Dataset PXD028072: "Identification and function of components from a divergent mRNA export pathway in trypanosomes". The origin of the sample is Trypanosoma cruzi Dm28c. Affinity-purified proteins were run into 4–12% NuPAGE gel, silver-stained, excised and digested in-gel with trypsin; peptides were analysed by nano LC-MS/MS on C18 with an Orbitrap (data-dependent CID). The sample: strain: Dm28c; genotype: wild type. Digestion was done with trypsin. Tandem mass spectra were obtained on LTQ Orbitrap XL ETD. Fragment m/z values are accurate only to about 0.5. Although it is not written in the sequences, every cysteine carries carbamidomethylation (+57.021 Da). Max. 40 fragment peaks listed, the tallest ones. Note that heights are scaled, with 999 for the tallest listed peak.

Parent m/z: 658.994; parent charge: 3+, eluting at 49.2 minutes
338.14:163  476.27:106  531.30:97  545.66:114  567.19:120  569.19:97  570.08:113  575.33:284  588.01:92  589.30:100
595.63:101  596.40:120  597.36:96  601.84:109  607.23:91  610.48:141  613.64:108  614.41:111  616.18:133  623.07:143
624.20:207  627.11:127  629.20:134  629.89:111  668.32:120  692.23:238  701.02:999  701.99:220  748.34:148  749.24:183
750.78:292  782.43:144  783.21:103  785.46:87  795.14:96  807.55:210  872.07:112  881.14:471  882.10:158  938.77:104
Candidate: VDFNVPIHNGTITNDYR, very strong
Modified residues: none | Chemical formula: C87H131N25O28 | Observed mass: 1973.960 Da | Residues the ladder does not order: P6-I7, H8-I12, N14-D15, Y16-R17
Marked peaks: 701.02 y12++, 881.14 y15++, 575.33 b5+, 807.55 y14++, 338.14 y2+, 567.19 y4+, 668.32 y5+, 476.27 b4+, 938.77 y16++, 595.63 y10++, 785.46 b7+